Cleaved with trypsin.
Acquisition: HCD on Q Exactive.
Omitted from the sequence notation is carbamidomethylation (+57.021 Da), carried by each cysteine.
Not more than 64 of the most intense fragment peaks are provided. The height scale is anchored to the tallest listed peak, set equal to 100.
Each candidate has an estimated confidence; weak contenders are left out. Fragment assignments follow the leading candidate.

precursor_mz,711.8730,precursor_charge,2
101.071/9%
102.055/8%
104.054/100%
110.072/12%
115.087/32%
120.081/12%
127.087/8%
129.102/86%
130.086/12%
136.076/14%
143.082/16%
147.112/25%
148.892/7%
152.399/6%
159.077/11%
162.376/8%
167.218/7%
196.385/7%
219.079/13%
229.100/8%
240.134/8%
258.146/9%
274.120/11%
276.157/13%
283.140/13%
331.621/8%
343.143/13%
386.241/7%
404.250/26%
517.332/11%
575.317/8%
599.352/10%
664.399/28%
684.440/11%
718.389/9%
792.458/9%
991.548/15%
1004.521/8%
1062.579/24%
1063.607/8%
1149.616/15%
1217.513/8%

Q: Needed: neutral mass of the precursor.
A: Take the m/z, subtract 1.00728, multiply what remains by 2, and you get 1421.731 Da.

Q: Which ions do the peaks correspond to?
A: y1 (147.112) | y2 (276.157) | y3 (404.250) | y4 (517.332) | y5 (664.399) | y6 (792.458) | y8 (991.548) | y9 (1062.579) | y10 (1149.616) | y10²⁺ (575.317) | b2 (143.082) | b3 (274.120) | y1-H2O (129.102) | y1-NH3 (130.086) | y2-H2O (258.146) | y3-H2O (386.241) | b4-H2O (343.143) | a2 (115.087) | internal SA (159.077) | internal MS (219.079) | imm. Q (101.071) | imm. E (102.055) | imm. M (104.054) | imm. F (120.081)

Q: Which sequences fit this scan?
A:
1) AAMSAAQQFIKEK (confidence 99%)